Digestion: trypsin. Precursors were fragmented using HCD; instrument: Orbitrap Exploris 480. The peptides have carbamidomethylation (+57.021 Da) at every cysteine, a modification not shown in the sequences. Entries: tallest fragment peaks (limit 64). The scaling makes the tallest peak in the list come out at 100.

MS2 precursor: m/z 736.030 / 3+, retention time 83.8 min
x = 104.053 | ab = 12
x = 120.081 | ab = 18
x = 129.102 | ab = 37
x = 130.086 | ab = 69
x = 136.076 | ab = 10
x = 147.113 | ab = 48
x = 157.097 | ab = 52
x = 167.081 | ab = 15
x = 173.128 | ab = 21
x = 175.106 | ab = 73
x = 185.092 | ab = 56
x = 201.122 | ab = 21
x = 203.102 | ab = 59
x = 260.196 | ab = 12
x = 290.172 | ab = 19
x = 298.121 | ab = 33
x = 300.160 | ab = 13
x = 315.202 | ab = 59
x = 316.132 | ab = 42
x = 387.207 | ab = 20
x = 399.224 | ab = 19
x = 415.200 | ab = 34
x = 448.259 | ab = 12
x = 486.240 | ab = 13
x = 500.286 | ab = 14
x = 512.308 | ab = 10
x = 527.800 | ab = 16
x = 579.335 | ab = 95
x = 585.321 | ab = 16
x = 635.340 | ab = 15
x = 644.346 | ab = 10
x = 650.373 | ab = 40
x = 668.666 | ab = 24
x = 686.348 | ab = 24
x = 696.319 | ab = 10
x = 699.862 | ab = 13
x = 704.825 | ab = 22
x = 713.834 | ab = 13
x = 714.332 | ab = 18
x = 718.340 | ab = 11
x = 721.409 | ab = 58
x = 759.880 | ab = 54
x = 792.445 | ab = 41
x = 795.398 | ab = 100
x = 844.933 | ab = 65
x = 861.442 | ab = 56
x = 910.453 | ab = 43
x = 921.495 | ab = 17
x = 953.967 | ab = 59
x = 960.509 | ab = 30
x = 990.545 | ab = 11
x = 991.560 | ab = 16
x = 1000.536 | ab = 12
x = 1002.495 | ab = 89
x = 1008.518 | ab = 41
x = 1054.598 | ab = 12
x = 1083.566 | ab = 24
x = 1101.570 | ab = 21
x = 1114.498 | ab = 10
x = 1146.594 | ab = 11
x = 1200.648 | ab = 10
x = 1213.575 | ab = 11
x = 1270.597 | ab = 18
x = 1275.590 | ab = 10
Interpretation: TTPSMVAFSDDGERLVGQPAK
Conf.: 99%
Lower-ranked matches: none
PTMs: none; Chemical formula: C94H152N26O33S; Share of listed intensity explained: 59%; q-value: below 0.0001; Residues whose order the peaks leave open: S9-D10, G12-V16, G17-Q18, P19-A20
Assigned peaks: 147.11 y1 | 315.20 y3 | 500.29 y5 | 1054.60 y10 | 527.80 y10(2+) | 585.32 y11(2+) | 686.35 y13(2+) | 759.88 y14(2+) | 795.40 y15(2+) | 844.93 y16(2+) | 910.45 y17(2+) | 953.97 y18(2+) | 1002.50 y19(2+) | 668.67 y19(3+) | 203.10 b2 | 129.10 y1-H2O | 130.09 y1-NH3 | 201.12 y2-NH3 | 185.09 b2-H2O | 175.11 a2 | 157.10 internal-VG | 298.12 internal-PSM-H2O | 316.13 internal-PSM | 415.20 internal-PSMV | 486.24 internal-PSMVA | 104.05 imm(M) | 120.08 imm(F)
Probable second peptide in the scan: ADLSSLKDLGTVSEAAAPAHVR/3 at m/z 736.73, with 579.34 y5 | 650.37 y6 | 721.41 y7 | 792.45 y8 | 921.50 y9 | 1000.54 b10 | 1008.52 y10 | 1101.57 b11 | 1200.65 b12